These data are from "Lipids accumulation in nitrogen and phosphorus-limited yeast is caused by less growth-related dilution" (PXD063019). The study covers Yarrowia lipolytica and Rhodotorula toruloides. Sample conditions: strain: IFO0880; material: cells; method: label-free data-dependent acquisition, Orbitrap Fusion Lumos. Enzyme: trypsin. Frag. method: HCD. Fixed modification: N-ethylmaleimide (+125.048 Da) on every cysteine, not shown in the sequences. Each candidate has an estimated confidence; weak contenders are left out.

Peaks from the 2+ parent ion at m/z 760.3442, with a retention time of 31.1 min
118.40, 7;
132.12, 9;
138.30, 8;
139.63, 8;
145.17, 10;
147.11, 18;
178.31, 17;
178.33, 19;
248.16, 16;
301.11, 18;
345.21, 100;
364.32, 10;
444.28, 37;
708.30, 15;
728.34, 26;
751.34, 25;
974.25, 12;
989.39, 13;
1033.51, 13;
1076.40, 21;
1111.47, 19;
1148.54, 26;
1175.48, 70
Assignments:
147.11 → y1
248.16 → y2
345.21 → y3
444.28 → y4
1033.51 → y9
1148.54 → y10
301.11 → b3
1076.40 → b10
1175.48 → b11
1111.47 → b11-CH4SO
728.34 → p-CH4SO++
751.34 → p-H2O++
Best candidate: DANADAM(ox)SHFVPTK [high, 99%]
PTMs: oxidation on M7
Chemical formula: C64H98N18O23S
Precursor mass error: -2.3 ppm
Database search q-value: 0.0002